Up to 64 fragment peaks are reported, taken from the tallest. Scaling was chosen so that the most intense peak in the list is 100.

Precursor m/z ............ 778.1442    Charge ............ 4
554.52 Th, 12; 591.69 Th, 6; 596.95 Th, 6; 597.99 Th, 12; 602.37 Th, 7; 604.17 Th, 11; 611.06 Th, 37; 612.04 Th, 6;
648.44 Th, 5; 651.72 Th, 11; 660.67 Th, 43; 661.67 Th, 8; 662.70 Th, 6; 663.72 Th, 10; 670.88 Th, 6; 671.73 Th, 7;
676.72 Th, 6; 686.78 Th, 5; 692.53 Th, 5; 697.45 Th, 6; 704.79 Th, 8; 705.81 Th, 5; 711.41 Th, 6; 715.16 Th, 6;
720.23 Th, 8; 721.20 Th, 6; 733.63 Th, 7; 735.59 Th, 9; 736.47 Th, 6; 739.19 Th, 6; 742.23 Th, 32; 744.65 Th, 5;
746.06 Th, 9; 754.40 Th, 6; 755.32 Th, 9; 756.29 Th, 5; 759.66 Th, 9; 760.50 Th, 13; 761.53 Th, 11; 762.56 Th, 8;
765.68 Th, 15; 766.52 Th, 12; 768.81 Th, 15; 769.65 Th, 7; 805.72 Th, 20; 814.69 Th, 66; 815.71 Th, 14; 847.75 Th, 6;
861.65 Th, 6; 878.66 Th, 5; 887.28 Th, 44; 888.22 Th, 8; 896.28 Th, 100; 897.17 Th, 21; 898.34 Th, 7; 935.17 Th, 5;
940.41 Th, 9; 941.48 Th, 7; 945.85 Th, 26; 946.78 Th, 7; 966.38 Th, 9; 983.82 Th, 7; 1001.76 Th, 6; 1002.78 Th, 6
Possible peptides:
- LTSLHGQLEQLVYGTEQNDVHVGTISDR (confidence 90%)
Calculated monoisotopic mass: 3108.5476 Da
Precursor error: +0.0 ppm
Matched intensity: 40%
Measured neutral mass: 3108.548 Da
Residues the ladder does not order: L1-Q10, G14-T15, E16-V22, G23-R28
Annotation: b10^2+ 554.52; b11^2+ 611.06; y6 648.44; b12^2+ 660.67; y13^2+ 735.59; b13^2+ 742.23; y15^2+ 814.69; y16^2+ 896.28; y17^2+ 945.85

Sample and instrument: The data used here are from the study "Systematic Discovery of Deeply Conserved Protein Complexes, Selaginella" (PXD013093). organism=Selaginella moellendorffii. Recorded for this sample: run type: fraction series; material: green tissue; extract: native protein extract, size exclusion chromatography; fraction: SEC fraction 12. The peptides come from proteins digested with trypsin. The instrument used was Orbitrap Fusion Lumos. Fragment tolerance: 0.5 m/z.